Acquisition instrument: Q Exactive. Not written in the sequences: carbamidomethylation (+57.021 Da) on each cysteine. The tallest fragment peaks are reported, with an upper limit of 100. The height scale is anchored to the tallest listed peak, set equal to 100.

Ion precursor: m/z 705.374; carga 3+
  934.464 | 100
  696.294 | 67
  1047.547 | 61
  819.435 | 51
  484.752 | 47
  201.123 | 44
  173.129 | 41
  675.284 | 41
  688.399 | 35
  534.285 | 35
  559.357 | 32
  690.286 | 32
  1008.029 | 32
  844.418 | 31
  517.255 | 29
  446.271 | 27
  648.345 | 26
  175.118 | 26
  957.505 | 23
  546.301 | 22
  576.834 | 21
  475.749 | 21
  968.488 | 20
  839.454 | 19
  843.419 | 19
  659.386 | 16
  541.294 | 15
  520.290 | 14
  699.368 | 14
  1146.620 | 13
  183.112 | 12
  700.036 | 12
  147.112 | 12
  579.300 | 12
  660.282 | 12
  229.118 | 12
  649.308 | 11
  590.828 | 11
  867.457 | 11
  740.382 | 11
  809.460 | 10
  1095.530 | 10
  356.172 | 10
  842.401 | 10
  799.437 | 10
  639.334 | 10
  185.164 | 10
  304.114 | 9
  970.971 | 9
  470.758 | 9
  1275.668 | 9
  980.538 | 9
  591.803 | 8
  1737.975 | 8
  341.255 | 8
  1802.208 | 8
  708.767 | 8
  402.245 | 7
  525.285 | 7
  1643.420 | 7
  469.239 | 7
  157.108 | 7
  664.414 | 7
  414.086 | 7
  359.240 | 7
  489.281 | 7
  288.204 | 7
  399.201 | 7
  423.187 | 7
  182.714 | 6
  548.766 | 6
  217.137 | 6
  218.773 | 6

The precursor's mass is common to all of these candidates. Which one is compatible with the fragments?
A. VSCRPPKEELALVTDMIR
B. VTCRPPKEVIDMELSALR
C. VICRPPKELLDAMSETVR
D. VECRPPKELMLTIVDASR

B. Totals of matched b and y ions: 5 for A, 22 for B, 3 for C and 5 for D.

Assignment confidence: high
Marked peaks:
  175.118 y1
  288.204 y2
  359.240 y3
  446.271 y4
  559.357 y5
  688.399 y6
  819.435 y7
  934.464 y8
  1047.547 y9
  1146.620 y10
  1275.668 y11
  799.437 y14++
  957.505 y16++
  1008.029 y17++
  201.123 b2
  517.255 b4
  839.454 b7
  968.488 b8
  484.752 b8++
  534.285 b9++
  590.828 b10++
  648.345 b11++
  157.108 y1-H2O
  183.112 b2-H2O
  475.749 b8-H2O++
  525.285 b9-H2O++
  639.334 b11-H2O++
  173.129 a2
  699.368 p-H2O+++
  229.118 internal-EV